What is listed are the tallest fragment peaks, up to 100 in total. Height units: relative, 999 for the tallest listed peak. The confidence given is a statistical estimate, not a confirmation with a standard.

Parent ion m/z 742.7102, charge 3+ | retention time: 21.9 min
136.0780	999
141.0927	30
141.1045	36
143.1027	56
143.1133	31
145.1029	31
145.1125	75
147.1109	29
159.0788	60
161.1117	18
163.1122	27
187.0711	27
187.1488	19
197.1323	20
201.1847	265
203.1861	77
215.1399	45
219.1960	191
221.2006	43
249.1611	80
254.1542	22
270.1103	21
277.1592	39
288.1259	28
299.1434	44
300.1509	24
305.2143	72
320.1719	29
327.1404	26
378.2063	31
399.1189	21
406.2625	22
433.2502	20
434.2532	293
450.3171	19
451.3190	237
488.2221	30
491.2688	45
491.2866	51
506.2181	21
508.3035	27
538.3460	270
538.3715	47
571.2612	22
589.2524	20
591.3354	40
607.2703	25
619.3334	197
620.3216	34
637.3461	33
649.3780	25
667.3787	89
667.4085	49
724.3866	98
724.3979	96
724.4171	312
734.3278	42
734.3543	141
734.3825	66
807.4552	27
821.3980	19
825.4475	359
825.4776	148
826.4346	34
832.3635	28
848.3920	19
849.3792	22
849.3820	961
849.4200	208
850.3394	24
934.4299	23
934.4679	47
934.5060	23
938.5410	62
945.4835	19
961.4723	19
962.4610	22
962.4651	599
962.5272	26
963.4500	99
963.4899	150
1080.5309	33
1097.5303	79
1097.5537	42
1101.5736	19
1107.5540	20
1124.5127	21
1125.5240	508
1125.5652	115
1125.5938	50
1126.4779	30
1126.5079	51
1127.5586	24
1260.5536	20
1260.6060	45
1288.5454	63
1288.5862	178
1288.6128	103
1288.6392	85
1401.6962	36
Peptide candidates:
#1 [+304.2054]-EGQN[+0.9840]DIYYITGESK[+304.2054] (fairly high)
PTMs: an iTRAQ 8-plex tag on the N-terminus, deamidation on N4 and an iTRAQ 8-plex tag on K14
Theoretical neutral mass: 2225.1313 Da
Precursor mass error: -10.1 ppm
Intensity explained: 59%
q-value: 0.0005
Measured neutral mass: 2225.109 Da
Matched peaks: 451.32 y1; 538.35 y2; 667.38 y3; 724.42 y4; 825.45 y5; 938.54 y6; 434.25 b1; 491.27 b2; 619.33 b3; 734.35 b4; 849.38 b5; 962.47 b6; 1125.52 b7; 1288.61 b8; 1401.70 b9; 649.38 y3-H2O; 807.46 y5-H2O; 832.36 b5-NH3; 406.26 a1; 591.34 a3; 934.47 a6; 1097.53 a7; 187.07 int GE; 215.14 int IT; 136.08 imm Y

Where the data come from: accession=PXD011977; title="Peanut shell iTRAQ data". Sample source (organism): Arachis hypogaea. Sample conditions: run type: fraction series; material: shell; extract: high-pH reversed-phase peptide fraction; itraq channels: mixed treatment conditions. The proteins had been digested by trypsin. Data acquired on TripleTOF 5600.